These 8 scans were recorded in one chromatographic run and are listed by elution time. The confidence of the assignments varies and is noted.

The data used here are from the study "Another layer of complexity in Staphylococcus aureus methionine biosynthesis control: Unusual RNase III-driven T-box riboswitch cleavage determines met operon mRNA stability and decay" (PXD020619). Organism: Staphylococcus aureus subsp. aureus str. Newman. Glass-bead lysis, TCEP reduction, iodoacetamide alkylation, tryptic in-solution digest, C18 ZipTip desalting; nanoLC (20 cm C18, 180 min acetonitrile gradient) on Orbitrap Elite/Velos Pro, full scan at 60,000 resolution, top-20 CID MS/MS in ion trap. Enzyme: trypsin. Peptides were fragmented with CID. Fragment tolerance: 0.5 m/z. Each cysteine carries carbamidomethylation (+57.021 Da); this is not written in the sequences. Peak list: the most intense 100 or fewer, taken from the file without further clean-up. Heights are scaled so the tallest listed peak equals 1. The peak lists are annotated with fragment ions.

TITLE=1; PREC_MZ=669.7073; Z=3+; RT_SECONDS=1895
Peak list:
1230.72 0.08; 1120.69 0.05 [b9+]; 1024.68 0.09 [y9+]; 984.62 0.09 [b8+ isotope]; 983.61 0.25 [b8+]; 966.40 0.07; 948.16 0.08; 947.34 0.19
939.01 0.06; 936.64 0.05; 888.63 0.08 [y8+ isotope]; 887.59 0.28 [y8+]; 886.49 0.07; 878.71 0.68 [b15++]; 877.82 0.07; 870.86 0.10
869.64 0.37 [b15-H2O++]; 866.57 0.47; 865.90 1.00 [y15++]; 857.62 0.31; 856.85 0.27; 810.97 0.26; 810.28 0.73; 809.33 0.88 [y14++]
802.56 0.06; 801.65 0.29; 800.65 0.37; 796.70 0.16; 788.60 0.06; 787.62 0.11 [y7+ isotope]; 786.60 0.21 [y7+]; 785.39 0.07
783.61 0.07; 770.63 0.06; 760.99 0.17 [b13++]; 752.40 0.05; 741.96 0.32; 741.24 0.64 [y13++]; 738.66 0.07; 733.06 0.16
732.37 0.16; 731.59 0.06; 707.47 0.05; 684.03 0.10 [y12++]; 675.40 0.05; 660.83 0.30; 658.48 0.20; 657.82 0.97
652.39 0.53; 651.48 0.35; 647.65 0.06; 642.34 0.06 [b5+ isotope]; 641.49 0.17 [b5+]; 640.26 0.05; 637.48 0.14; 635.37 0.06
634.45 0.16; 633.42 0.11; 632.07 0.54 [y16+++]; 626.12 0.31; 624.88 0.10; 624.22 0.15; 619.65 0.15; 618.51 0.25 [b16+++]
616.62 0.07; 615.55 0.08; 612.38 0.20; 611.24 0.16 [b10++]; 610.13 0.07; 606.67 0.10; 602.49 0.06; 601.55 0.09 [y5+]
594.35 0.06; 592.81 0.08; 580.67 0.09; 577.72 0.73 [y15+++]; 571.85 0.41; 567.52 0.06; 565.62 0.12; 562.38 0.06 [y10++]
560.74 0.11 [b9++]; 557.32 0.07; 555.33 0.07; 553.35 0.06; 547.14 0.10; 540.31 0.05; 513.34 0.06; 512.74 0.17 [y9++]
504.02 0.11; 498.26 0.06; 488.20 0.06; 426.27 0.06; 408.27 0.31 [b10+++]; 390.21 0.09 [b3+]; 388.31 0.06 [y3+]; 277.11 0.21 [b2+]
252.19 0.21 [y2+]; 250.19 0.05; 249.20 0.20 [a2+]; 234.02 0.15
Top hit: IYIK(+8.01)DENVHTNANVK(+8.01)PK(+8.01) (very strong)
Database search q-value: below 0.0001; Protein match: Pyruvate carboxylase (pycA, A0A0H3JRU9)

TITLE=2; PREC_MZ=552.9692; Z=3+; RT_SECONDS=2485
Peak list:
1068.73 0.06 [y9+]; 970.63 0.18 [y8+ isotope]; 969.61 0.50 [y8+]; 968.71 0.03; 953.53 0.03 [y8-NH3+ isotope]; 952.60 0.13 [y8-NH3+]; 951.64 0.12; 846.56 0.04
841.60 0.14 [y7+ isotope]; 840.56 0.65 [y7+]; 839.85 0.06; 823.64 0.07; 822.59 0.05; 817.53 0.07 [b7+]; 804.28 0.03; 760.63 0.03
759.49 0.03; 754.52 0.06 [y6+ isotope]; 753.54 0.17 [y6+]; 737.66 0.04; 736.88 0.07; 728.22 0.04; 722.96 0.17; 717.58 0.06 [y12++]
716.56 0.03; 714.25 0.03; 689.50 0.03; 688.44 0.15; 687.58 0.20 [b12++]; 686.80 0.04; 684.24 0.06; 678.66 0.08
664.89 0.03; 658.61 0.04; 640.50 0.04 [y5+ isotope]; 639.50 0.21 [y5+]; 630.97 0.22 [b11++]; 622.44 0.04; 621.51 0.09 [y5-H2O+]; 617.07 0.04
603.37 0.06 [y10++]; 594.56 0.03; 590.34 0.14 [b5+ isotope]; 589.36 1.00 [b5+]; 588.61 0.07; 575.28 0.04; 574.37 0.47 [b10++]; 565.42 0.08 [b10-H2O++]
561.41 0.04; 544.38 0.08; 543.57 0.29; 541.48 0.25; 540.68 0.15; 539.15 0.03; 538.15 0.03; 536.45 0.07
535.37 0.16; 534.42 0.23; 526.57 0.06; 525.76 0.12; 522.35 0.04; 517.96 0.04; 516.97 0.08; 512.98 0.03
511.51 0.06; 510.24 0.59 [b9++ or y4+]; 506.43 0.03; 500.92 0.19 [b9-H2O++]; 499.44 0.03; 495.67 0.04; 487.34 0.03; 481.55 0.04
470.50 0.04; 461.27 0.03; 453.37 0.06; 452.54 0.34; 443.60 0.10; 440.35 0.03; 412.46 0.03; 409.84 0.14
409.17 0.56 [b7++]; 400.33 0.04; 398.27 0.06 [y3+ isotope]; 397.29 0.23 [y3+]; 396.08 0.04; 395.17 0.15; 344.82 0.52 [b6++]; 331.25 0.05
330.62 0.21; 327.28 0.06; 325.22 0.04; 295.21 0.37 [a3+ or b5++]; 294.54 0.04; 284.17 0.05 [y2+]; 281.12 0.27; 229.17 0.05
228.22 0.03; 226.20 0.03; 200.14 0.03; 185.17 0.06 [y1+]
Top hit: GR(+10.01)VEHVESNEILVR(+10.01) (very strong)
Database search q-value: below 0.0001; Protein match: DNA-directed RNA polymerase subunit beta (rpoB, A6QEJ4)

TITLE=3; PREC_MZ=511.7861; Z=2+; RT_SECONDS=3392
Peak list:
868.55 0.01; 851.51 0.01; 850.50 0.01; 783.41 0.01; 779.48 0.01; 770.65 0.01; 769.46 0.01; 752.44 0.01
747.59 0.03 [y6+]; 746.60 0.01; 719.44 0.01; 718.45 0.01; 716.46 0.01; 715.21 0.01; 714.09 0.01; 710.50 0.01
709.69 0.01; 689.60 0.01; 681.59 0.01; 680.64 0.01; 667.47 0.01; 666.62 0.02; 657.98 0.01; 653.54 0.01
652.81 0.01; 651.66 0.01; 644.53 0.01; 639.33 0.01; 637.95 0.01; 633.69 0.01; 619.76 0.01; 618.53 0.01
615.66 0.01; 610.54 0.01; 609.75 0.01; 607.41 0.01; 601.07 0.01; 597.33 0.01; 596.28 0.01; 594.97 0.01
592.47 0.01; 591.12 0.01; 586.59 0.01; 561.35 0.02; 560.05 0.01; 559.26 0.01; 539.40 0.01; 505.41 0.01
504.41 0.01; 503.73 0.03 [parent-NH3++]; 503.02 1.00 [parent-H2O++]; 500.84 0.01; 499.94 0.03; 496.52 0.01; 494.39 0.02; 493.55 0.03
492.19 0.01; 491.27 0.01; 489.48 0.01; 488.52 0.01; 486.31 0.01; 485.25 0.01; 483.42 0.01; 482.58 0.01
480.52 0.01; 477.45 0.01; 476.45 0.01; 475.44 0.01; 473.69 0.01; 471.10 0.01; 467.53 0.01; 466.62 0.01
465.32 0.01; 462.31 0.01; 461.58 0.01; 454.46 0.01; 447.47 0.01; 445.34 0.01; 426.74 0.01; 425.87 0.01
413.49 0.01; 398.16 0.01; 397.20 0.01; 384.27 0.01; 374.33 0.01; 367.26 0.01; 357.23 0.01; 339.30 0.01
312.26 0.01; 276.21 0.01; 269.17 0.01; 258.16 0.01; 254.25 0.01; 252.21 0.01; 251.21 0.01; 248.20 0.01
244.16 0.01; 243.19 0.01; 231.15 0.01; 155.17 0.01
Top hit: QFWGHLVK(+8.01) (weak)

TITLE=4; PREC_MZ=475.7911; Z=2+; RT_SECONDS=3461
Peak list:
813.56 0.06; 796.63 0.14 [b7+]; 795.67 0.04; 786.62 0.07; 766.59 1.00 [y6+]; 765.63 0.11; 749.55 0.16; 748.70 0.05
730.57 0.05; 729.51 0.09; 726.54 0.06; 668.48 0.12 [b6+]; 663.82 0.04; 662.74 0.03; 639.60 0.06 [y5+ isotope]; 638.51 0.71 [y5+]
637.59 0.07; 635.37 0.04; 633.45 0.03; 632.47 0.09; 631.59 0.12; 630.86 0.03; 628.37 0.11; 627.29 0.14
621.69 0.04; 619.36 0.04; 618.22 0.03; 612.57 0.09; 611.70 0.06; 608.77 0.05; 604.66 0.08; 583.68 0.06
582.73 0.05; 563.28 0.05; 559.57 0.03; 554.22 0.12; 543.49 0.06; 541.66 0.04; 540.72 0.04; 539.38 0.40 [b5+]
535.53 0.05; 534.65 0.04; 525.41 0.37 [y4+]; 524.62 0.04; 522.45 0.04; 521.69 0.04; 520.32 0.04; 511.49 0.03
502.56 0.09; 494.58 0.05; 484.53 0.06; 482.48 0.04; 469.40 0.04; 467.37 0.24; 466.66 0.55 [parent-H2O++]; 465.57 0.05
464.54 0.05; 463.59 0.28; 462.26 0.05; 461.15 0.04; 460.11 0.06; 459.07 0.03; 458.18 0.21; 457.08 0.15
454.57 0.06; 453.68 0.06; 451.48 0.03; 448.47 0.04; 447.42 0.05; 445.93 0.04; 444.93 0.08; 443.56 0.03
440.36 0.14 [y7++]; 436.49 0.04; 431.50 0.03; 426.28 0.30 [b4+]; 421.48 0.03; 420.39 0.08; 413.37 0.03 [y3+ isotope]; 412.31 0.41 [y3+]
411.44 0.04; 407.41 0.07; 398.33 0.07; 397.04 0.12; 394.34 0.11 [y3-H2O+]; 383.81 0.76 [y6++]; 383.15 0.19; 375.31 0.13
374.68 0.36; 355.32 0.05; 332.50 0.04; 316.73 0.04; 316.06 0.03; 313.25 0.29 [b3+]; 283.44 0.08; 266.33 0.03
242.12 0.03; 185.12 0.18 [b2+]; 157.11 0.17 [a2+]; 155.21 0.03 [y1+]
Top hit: AIQLLEQK(+8.01) (very strong)
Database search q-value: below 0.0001; Protein match: Leucine--tRNA ligase (leuS, A6QHU1)

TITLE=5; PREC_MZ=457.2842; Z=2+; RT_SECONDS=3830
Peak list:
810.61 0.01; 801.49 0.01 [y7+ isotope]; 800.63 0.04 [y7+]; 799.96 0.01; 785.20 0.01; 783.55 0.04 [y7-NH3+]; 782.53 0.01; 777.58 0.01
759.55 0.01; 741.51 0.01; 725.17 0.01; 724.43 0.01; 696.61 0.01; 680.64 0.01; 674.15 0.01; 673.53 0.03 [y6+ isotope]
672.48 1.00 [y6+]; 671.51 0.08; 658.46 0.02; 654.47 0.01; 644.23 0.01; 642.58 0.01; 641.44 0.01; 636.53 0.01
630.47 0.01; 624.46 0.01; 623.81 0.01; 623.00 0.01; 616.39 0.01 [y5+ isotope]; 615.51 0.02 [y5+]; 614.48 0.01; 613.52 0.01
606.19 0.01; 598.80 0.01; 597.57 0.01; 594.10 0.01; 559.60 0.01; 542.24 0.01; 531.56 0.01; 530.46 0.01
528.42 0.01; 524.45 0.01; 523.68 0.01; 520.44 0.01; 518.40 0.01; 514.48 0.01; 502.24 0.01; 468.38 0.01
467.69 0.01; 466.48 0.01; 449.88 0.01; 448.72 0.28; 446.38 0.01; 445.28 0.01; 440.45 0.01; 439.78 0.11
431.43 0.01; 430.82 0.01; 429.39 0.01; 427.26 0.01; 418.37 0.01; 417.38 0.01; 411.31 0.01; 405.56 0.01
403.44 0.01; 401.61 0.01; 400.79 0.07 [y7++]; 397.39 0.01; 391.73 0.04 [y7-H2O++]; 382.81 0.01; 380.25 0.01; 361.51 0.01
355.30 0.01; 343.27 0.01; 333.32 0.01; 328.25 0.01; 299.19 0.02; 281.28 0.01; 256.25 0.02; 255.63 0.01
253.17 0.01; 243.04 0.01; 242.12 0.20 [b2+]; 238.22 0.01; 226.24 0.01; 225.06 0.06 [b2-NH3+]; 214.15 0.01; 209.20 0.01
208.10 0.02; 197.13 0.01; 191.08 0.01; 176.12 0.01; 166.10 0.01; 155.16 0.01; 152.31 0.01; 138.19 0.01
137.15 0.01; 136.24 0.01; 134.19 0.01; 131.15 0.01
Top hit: LQGFLVTK(+8.01) (very strong)
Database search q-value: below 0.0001; Protein match: 5-methyltetrahydropteroyltriglutamate--homocysteine methyltransferase (metE, A6QE38)

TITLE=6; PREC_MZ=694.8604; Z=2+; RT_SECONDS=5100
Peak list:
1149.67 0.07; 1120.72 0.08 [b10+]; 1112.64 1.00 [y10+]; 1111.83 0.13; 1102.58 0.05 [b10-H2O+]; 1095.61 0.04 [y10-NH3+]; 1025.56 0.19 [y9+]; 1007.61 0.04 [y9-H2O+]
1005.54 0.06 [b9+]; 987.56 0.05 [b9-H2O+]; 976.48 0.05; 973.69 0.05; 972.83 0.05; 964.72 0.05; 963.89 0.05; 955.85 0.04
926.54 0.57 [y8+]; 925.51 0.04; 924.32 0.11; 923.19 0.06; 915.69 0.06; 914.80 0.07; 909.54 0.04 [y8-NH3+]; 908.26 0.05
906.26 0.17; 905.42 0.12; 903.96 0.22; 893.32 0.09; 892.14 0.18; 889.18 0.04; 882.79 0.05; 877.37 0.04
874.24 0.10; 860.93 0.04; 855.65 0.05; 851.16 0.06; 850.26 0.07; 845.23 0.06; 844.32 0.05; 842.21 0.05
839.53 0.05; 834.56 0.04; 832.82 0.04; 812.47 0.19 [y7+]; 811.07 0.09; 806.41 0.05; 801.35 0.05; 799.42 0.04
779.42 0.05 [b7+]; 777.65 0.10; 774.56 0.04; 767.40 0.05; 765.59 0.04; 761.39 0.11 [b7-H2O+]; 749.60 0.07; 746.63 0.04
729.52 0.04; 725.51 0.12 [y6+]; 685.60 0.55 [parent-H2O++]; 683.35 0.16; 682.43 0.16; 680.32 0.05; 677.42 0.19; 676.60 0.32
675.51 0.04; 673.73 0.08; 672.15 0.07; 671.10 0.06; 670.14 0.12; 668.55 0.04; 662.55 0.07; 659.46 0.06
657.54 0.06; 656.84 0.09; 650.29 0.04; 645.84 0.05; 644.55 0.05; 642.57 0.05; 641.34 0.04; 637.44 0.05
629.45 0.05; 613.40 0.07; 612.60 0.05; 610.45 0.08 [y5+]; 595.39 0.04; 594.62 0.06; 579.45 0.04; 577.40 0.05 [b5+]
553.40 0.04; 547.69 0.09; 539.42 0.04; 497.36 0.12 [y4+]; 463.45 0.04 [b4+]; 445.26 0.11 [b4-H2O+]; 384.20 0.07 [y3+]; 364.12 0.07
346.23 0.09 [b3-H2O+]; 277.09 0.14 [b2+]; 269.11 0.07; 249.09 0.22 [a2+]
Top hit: YLSVNSDILDNK(+8.01) (very strong)
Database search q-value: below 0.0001; Protein match: Uncharacterized protein (NWMN_0369, A0A0H3K690)

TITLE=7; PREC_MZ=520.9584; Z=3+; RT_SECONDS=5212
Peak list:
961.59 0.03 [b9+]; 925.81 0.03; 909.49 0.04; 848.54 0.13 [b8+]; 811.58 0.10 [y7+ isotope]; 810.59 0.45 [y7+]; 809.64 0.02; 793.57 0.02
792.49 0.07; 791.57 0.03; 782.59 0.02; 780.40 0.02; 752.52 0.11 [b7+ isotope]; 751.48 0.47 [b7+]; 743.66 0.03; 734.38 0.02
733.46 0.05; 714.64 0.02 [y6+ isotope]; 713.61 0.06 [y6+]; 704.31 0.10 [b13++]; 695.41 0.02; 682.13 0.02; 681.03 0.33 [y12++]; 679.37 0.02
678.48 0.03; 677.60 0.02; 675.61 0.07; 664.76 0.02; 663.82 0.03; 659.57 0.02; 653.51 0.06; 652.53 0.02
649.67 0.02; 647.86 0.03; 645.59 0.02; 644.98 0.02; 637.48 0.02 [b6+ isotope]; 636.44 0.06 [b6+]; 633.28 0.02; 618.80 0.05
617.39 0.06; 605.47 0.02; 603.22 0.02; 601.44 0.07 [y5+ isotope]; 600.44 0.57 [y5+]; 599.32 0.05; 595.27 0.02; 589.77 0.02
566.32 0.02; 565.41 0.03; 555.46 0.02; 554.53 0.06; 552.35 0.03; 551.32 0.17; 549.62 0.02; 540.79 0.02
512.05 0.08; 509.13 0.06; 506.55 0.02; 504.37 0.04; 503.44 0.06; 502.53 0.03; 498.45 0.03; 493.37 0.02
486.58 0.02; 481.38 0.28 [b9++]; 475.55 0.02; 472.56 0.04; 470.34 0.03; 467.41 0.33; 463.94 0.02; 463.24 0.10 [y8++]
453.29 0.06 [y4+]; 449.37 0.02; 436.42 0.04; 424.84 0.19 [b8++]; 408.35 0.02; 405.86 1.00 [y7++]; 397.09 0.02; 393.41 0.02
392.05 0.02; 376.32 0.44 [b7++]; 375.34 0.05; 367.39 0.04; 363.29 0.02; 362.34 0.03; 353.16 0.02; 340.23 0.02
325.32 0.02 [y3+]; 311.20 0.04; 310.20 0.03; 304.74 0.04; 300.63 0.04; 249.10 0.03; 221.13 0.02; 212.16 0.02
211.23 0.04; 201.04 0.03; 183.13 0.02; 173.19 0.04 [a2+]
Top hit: SLAHNIDPIFQIGK(+8.01) (very strong)
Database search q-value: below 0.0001; Protein match: Uncharacterized protein (NWMN_1497, A0A0H3K8F9)

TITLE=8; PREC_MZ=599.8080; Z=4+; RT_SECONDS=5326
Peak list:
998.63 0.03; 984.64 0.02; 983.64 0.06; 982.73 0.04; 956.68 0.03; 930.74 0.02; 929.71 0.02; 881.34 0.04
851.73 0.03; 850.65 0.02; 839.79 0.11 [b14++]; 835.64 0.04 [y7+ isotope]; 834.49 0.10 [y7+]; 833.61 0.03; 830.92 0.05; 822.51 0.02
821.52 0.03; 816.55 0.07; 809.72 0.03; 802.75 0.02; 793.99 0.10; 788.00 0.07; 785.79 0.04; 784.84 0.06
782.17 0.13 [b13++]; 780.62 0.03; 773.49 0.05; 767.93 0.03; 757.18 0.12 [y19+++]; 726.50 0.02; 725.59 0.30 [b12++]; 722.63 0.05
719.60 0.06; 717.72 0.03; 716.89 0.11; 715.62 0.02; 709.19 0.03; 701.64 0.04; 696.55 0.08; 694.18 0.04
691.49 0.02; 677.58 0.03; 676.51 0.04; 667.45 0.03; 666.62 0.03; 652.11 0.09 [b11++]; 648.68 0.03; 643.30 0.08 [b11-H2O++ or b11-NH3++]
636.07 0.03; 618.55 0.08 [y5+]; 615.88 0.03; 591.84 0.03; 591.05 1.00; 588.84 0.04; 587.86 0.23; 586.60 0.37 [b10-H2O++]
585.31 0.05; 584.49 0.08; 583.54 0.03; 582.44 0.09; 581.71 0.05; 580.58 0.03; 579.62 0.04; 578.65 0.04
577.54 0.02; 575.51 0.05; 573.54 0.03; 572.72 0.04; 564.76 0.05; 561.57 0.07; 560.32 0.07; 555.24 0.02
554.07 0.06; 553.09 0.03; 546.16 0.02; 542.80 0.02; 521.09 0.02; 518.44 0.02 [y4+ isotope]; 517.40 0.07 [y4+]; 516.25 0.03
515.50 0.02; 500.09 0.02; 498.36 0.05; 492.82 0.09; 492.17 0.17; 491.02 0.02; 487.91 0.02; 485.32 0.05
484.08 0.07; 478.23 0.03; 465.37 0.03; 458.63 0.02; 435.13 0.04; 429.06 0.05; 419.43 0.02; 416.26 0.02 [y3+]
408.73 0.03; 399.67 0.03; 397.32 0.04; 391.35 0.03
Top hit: QGIHPEYHQVIFLDTTTNFK(+8.01) (very strong)
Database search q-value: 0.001; Protein match: Large ribosomal subunit protein bL31B (rpmE2, A6QIW4)